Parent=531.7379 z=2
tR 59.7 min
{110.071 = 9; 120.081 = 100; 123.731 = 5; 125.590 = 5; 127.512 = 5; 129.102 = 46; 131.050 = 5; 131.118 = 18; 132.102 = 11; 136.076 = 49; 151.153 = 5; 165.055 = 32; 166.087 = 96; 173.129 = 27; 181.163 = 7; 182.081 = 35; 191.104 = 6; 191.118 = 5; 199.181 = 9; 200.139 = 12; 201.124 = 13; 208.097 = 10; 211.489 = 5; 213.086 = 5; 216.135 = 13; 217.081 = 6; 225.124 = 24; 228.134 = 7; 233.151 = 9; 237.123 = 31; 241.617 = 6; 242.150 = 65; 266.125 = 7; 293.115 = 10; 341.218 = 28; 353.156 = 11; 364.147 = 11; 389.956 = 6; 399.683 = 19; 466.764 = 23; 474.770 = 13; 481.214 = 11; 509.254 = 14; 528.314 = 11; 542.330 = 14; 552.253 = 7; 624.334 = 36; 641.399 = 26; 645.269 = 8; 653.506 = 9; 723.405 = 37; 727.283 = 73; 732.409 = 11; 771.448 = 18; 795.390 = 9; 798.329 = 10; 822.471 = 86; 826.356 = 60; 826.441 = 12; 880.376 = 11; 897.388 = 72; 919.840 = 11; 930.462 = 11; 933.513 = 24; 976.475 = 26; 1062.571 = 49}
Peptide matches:
  SQHQMDVAF: almost certain, 99%
Modified residues: none; Formula: C45H67N13O15S; Error: +1.1 ppm; Share of listed intensity explained: 32%; Residues whose order the peaks leave open: S1-H3, M5-D6
Ions assigned: 110.071 (imm(H)), 120.081 (imm(F)), 166.087 (y1), 237.123 (y2), 353.156 (b3), 364.147 (b6^2+), 481.214 (b4), 727.283 (b6), 826.356 (b7), 897.388 (b8)

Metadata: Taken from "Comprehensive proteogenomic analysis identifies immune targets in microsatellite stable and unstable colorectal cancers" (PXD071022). Origin (species): Homo sapiens. Conditions of this sample: material: primary tumor tissue (colon); clinical group: colorectal adenocarcinoma; extract: HLA class I peptides (W6/32 immunoprecipitation). The experiment did not involve protease digestion of the sample. Instrument used: Orbitrap Ascend.